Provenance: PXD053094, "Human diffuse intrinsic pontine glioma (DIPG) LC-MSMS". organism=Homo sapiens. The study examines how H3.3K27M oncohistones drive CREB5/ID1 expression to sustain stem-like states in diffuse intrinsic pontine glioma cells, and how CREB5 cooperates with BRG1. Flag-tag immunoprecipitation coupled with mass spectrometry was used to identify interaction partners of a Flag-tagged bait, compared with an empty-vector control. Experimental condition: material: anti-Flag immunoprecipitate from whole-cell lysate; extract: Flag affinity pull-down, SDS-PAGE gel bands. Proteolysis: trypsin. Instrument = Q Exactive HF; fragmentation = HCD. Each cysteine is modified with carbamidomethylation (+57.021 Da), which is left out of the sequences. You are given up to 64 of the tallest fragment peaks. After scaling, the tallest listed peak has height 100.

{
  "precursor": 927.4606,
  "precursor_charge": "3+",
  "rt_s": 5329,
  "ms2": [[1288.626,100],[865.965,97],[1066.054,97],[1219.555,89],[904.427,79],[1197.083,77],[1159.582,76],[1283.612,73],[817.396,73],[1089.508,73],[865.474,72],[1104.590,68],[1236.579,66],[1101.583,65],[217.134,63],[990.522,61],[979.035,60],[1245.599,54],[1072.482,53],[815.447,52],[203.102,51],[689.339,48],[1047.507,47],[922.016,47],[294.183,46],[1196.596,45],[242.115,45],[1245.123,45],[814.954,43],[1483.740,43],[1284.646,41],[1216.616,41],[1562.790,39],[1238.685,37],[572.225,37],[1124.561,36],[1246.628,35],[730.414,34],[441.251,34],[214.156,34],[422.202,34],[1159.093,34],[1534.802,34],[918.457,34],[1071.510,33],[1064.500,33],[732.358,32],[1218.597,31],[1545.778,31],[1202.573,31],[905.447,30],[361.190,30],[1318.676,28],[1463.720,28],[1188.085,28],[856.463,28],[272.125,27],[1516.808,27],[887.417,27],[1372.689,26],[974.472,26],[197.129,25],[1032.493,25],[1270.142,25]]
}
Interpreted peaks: none
Ranked matches: unassigned